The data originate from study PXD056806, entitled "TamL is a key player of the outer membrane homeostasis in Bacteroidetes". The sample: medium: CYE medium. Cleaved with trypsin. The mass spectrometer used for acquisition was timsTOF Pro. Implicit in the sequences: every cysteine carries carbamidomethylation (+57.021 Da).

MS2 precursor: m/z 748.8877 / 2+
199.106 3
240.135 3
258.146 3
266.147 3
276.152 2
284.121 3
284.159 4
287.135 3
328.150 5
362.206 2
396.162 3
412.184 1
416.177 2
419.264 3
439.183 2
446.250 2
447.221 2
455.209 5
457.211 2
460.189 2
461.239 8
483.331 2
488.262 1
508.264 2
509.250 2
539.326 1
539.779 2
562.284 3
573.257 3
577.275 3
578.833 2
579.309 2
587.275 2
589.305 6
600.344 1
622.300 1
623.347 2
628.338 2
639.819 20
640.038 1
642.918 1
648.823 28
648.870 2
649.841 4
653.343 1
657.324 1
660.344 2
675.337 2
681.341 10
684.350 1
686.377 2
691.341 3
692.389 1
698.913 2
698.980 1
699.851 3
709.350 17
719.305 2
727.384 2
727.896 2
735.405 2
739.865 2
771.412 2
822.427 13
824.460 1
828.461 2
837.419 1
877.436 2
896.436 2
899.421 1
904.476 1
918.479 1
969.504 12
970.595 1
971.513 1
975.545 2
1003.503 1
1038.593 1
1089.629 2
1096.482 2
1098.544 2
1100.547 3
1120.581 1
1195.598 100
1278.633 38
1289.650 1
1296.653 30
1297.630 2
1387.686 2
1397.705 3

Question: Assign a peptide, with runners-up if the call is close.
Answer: VTTPEFLFTNAEK
ID confidence: 0.99

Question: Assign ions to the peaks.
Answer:
y2: 276.152
y4: 461.239
y5: 562.284
y6: 709.350
y7: 822.427
y8: 969.504
y9: 1098.544
y10: 1195.598
y11: 1296.653
y11²⁺: 648.823
y12: 1397.705
b6: 675.337
y2-H2O: 258.146
y6-H2O: 691.341
y10-H2O²⁺: 589.305
y11-H2O: 1278.633
y11-H2O²⁺: 639.819
b3-H2O: 284.159
b6-H2O: 657.324
TP internal: 199.106
TNA internal: 287.135
TPE internal: 328.150
LFT internal: 362.206
TNAE internal: 416.177

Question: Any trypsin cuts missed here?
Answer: No.

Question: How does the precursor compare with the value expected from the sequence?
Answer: Theoretical m/z 748.8852; mass error +3.3 ppm.